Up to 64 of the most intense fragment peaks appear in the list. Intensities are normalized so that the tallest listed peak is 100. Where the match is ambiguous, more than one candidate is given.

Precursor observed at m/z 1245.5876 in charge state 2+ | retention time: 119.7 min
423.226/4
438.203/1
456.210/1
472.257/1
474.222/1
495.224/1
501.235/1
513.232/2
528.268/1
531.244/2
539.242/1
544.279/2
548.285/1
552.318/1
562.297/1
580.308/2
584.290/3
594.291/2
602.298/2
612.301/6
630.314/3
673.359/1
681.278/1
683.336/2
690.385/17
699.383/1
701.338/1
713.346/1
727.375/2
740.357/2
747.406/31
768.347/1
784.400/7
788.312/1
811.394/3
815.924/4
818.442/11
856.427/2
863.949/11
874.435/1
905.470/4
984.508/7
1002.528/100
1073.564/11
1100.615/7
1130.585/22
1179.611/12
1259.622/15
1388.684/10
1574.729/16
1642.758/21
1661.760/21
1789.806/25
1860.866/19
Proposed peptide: GDSLTGVAGASGEEEGAPSAGPGLFEK [near certain]
Elemental formula: C105H164N28O42
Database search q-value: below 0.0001
Source protein: ARF1-directed GTPase-activating protein,putative (BN1205_066390, B9PME2)
Protein positions: 265-291
Organism: Toxoplasma gondii
Labelled peaks: 423.226 = y3+ | 456.210 = b5-H2O+ | 474.222 = b5+ | 513.232 = b6-H2O+ | 531.244 = b6+ | 544.279 = internal PGLFE | 612.301 = b7-H2O+ | 630.314 = b7+ | 673.359 = y6-NH3+ | 683.336 = b8-H2O+ | 690.385 = y6+ | 701.338 = b8+ | 740.357 = b9-H2O+ | 747.406 = y7+ | 811.394 = b10-H2O+ | 818.442 = y8+ | 905.470 = y9+ | 984.508 = y10-H2O+ | 1002.528 = y10+ | 1073.564 = y11+ | 1130.585 = y12+ | 1259.622 = y13+ | 1388.684 = y14+ | 1574.729 = y16+ | 1661.760 = y17+ | 1789.806 = y19+ | 1860.866 = y20+

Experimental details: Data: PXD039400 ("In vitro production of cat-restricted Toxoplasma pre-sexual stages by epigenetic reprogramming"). The study covers Homo sapiens and Toxoplasma gondii RH. Sample details: strain: RH AP2XII-1 mAID / AP2XI-2 mAID; material: infected human foreskin fibroblast cells; genotype: AP2XII-1 and AP2XI-2 conditional double knockdown (auxin-inducible degron); treatment: indole-3-acetic acid (AP2 depletion); time: 48 h; medium: DMEM with 10% fetal bovine serum. The digestion used trypsin. Instrument | Q Exactive HF.